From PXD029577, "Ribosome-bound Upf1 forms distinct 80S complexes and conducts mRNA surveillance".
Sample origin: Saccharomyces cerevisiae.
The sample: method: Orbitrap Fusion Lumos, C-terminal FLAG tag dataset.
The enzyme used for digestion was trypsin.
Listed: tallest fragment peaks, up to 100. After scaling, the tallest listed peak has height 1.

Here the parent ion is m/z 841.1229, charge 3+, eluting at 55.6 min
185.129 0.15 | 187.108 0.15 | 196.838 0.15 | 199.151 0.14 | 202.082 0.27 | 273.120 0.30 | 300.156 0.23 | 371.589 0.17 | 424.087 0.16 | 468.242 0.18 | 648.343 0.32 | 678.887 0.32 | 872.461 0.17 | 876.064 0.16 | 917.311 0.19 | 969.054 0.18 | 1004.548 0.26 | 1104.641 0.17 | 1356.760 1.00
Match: SNALTFLTM(ox)GIPGVVDIKPVYNR [low]
Measured neutral mass: 2520.347 Da
Explained peaks: y12 1356.760 | y5 648.343 | y12²⁺ 678.887 | b3 273.120 | b2 202.082 | y8 1004.548 | int. PGVVD 468.242 | int. AL 185.129